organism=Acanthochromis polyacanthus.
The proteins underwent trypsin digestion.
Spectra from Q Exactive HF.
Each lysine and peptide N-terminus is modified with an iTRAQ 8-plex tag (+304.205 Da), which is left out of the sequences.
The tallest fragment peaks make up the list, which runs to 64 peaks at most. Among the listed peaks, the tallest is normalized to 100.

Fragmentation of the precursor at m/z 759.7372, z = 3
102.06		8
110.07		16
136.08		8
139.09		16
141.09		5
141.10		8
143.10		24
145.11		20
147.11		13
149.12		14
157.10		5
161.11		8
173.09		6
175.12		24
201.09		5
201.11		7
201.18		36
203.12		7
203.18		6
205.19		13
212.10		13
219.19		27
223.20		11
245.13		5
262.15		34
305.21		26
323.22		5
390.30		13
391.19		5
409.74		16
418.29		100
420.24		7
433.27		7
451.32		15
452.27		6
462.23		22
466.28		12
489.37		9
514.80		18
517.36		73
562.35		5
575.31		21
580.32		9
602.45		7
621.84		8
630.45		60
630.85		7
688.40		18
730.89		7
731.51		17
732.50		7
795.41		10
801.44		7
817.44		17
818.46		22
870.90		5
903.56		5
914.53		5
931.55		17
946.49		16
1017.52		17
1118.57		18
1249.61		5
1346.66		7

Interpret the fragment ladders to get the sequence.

The precursor, m/z 759.7372 with charge state 3+, has neutral mass 2276.190 Da.

y series, read from the C-terminus, starting from water plus a proton (19.018):
y1 175.12: +156.10 = R
y2 262.15: +87.03 = S
y3 391.19: +129.04 = E
y4 462.23: +71.04 = A
y5 575.31: +113.08 = L/I
y6 688.40: +113.09 = L/I
y7 817.44: +129.04 = E
y8 946.49: +129.05 = E
y9 1017.52: +71.03 = A
y10 1118.57: +101.05 = T
y11 1249.61: +131.04 = M
y12 1346.66: +97.05 = P
Last y ion to MH+: 930.54 = an unresolved gap

b series, read from the N-terminus, starting from a proton (1.007):
b1 420.24: +419.23 = D with the terminal +304.21
b? 931.55: +511.31 = an unresolved gap

That gives D[511.31]PMTAEELLAESR; these steps do not settle the rest. L is written for L/I.

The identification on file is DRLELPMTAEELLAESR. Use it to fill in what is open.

RLEL accounts for the 511.31 gap (calc. 511.312).
Its calculated mass is 2276.199 Da, and the precursor gives 2276.190.

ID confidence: 99%
What each peak is: immonium E (102.06) | y1 (175.12) | y2-NH3 (245.13) | y2 (262.15) | whole tag (305.21) | y3 (391.19) | b4++ (409.74) | b1 (420.24) | y4 (462.23) | b5++ (466.28) | b6++ (514.80) | y5 (575.31) | b7++ (580.32) | b8-H2O++ (621.84) | b8++ (630.85) | y6 (688.40) | b10++ (730.89) | b11++ (795.41) | b4-NH3 (801.44) | y7 (817.44) | a5 (903.56) | b5-NH3 (914.53) | b5 (931.55) | y8 (946.49) | y9 (1017.52) | y10 (1118.57) | y11 (1249.61) | y12 (1346.66)